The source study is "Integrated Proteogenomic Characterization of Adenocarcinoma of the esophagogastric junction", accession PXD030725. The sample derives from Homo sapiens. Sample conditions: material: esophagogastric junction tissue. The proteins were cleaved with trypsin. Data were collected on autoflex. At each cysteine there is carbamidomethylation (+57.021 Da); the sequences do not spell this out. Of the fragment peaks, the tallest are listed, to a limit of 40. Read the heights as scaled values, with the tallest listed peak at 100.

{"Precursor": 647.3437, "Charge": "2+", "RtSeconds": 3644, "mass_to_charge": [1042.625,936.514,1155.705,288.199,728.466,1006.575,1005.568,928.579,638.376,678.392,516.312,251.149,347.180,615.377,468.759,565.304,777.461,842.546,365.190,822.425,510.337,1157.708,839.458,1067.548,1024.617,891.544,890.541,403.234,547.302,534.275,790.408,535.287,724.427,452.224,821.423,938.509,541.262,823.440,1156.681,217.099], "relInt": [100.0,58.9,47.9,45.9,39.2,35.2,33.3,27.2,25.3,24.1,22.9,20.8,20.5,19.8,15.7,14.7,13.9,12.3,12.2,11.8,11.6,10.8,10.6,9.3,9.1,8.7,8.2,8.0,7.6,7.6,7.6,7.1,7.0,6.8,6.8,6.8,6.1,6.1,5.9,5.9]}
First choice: [Delta:H(2)C(2)]-ISMPDVDLHLK
Match confidence: likely
Observed mass: 1292.673 Da
Marked peaks: y8^2 468.759 | y4 510.337 | y9^2 534.275 | y6 724.427 | y7-17 822.425 | y7 839.458 | y8 936.514 | y9 1067.548